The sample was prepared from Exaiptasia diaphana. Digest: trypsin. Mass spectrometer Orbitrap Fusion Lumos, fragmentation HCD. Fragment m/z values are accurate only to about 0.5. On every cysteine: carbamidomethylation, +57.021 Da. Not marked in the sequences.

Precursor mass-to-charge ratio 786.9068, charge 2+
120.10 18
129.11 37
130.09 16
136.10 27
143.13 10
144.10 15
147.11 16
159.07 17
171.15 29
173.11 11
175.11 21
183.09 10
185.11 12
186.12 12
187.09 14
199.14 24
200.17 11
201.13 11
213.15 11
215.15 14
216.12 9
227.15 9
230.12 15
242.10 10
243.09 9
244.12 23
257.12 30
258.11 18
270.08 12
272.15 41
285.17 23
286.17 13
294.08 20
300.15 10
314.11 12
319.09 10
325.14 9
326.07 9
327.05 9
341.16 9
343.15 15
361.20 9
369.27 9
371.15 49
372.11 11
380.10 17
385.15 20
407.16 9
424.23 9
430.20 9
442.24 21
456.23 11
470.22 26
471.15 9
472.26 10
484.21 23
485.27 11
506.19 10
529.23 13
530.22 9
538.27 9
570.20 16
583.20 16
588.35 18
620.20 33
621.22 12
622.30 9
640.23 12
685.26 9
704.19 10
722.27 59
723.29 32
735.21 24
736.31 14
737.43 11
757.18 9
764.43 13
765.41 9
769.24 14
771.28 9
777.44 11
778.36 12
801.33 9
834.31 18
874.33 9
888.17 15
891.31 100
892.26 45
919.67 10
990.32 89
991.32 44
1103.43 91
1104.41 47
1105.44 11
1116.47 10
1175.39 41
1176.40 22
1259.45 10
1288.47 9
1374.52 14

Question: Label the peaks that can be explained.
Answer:
  891.31 y8
  1103.43 y10
  990.32 y9
  371.15 b4
  1104.41 y10 13C
  892.26 y8 13C
  991.32 y9 13C
  620.20 y5
  171.15 a2
  470.22 b5
  199.14 b2
  735.21 y6
  442.24 a5
  175.11 y1
  834.31 y7
  583.20 b6
  343.15 a4
  736.31 y6 13C
  1374.52 y13
  621.22 y5 13C
  314.11 b3
  372.11 b4 13C
  1259.45 y12
  874.33 y8-NH3
  361.20 y3
  471.15 b5 13C

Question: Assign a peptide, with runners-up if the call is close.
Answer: VVDGVIVGVDVCGER
Confidence: 99%
Alternative assignments: none found

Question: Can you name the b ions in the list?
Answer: b2, b3, b4, b5 and b6.

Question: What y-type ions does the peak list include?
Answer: y1, y3, y5, y6, y7, y8, y9, y10, y12 and y13.

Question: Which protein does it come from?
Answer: Uncharacterized protein (A0A913XHY4), residues 81 to 95.